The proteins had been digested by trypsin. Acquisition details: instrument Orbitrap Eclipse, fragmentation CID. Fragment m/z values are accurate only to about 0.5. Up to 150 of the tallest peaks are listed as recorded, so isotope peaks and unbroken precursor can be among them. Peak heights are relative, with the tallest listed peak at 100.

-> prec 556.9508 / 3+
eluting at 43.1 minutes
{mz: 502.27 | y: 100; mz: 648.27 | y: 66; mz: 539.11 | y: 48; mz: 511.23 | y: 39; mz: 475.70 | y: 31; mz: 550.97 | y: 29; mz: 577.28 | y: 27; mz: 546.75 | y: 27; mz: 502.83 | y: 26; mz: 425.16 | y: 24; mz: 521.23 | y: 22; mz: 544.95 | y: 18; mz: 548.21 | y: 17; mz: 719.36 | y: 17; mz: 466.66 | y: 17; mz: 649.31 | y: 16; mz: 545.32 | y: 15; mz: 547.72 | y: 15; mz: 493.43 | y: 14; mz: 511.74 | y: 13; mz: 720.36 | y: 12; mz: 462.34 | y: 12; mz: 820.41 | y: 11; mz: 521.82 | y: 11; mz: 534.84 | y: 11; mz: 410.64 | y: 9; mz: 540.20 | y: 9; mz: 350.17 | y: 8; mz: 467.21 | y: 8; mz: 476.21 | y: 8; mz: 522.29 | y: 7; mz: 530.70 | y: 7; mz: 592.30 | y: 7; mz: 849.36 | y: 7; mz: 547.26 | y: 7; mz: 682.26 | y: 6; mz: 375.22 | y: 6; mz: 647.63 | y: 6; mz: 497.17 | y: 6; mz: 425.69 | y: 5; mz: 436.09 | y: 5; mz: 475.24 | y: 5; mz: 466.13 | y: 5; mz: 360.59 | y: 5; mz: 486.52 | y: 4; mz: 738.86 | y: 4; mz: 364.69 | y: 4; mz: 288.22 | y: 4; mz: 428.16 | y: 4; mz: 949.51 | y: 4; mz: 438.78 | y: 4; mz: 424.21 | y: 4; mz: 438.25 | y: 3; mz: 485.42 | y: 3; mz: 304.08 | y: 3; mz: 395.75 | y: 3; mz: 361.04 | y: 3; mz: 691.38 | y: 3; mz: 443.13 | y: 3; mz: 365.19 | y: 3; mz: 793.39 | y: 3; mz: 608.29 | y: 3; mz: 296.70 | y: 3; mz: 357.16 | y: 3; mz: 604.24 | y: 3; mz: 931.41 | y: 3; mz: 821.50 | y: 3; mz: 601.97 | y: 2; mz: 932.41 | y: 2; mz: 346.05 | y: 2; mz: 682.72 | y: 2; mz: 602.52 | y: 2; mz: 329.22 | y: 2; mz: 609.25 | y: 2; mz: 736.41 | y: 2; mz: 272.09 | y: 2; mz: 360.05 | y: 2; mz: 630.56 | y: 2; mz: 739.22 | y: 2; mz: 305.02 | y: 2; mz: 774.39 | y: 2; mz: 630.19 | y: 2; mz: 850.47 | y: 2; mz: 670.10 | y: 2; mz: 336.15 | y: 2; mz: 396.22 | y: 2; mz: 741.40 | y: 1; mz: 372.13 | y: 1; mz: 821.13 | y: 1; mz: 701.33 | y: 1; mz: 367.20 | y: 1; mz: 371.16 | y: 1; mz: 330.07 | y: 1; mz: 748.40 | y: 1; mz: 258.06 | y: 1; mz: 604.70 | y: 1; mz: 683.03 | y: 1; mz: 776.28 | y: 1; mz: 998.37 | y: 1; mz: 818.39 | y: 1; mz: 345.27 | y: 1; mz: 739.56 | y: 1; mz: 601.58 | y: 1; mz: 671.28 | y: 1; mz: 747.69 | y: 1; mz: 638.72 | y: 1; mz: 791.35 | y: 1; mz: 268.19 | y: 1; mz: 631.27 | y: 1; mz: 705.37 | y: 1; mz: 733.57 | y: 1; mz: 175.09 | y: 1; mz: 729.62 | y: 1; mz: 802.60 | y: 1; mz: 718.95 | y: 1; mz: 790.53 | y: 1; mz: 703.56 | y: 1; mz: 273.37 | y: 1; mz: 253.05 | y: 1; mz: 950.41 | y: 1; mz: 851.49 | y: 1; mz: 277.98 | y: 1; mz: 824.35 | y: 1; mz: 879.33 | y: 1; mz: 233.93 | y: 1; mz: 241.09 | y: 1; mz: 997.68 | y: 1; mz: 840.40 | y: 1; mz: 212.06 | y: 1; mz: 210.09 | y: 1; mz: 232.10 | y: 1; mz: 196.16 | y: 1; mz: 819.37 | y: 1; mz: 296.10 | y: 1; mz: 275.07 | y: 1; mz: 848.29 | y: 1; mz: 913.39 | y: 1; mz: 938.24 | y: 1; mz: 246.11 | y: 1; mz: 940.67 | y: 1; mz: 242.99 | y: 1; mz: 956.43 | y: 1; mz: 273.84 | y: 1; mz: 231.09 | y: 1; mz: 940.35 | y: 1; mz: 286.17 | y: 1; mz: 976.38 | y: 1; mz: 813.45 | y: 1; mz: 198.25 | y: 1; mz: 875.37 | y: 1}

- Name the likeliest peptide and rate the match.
  [+304.2071]-TDAQETAADSSLR (confident, 99%)

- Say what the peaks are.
  288.22 → y2
375.22 → y3
410.64 → y8^2+
425.16 → b5^2+
462.34 → y4
475.24 → y9^2+
502.27 → b7-H2O^2+
511.23 → b7^2+
521.23 → b2
539.11 → y10^2+
546.75 → b8^2+
550.97 → prec-H2O^3+
577.28 → y5
592.30 → b3
604.24 → b9^2+
648.27 → y6
649.31 → y6 13C
691.38 → b11^2+
719.36 → y7
820.41 → y8
849.36 → b5
850.47 → b5 13C
949.51 → y9

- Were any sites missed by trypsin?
  It has none.

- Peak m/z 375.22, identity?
  The ion y3 gives the peak at m/z 375.22; it corresponds to the last 3 residues (SLR), charge 1+.

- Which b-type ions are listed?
  b2, b3, b5, b7, b8, b9 and b11.

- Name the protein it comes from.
  Ribonuclease D (KY5_6199c, A0A291QI67), residues 2 to 14.